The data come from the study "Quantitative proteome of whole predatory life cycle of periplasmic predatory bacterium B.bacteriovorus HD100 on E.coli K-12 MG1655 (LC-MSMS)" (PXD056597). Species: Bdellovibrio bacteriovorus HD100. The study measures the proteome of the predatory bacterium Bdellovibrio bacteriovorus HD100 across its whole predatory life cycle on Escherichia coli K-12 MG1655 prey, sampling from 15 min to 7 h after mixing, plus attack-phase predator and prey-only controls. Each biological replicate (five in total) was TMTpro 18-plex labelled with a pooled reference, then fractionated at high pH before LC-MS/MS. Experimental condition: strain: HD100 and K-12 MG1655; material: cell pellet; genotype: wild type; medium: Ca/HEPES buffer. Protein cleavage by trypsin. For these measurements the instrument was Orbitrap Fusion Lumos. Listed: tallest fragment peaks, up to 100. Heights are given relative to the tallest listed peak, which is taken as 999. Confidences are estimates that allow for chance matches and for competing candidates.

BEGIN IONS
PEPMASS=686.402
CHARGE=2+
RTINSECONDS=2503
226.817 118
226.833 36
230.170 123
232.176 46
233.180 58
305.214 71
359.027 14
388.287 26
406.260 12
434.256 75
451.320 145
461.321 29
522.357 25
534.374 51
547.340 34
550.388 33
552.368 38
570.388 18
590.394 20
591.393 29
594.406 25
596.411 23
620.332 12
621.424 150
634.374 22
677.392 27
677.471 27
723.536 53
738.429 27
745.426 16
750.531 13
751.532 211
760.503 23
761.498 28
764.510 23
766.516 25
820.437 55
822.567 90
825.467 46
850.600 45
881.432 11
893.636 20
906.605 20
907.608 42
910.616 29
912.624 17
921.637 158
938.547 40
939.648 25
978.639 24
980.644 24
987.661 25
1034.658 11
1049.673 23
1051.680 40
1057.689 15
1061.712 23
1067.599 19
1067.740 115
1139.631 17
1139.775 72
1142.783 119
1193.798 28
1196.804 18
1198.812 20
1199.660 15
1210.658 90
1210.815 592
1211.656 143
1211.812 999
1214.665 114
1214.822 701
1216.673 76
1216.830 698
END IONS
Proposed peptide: (+304.21)-EISGETK(+304.21)
Assignment confidence: 90%
Alternative assignments: -
Modifications: a TMTpro tag on the N-terminus and a TMTpro tag on K7 | Theoretical neutral mass: 1370.7902 Da | Matched intensity: 9% | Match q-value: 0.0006 | From protein: Alanine--tRNA ligase (alaS, P61698) | Protein positions: 855-861 | Protein's organism: Bdellovibrio bacteriovorus | Precursor neutral mass: 1370.789 Da | Order not fixed by the main ion series: G4-E5
Fragment annotation: 451.320 is y1, 434.256 is b1, 305.214 is whole tag, 820.437 is b5, 825.467 is y5, 938.547 is y6, 552.368 is y2, 547.340 is b2, 677.392 is parent-H2O++, 738.429 is y4, 634.374 is b3, 406.260 is a1